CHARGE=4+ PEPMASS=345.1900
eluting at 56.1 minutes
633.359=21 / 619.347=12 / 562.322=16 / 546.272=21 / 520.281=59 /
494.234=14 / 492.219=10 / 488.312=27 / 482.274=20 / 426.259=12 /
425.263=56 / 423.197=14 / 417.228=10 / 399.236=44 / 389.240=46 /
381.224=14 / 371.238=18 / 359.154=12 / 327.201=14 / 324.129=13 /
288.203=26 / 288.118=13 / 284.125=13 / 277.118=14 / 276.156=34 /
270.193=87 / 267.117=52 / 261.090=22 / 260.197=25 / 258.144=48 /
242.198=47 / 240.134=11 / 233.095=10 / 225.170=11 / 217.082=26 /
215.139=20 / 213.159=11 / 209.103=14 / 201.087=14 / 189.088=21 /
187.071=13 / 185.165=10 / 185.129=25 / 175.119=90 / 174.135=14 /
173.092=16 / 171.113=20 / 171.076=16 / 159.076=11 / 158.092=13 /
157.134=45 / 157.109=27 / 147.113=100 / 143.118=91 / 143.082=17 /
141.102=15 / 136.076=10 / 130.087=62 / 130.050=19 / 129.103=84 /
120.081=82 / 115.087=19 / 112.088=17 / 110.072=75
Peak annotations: 147.113: y1 +K; 276.156: y2 +Q(deam); 389.240: y3 +L; 488.312: y4 +V; 270.193: b2 +RI; 399.236: b3 +E; 129.103: y1-H2O; 130.087: y1-NH3; 258.144: y2-H2O; 546.272: y10-NH3++; 381.224: b3-H2O; 240.134: b4-NH3++; 242.198: a2; 371.238: a3; 284.125: internal-PAD; 324.129: internal-DAH; 423.197: internal-DAHV; 492.219: internal-PADAH; 110.072: imm H; 112.088: imm R-NH3
Potential peptides:
1. RIEPADAHVLQ(deam)K (90%)
PTMs: deamidation on Q11
Theoretical neutral mass: 1376.7412 Da
Error: -7.5 ppm
Intensity explained: 42%
Backbone bonds with an ion: 6 of 11
Species: Homo sapiens
Residues the ladder does not order: R1-I2, P4-H8

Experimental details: Organism of origin: Homo sapiens. Recorded for this sample: strain: HEK293T; material: cells; method: Q Exactive, data-dependent MS/MS. The digesting enzyme was trypsin. Method used for fragmentation: HCD.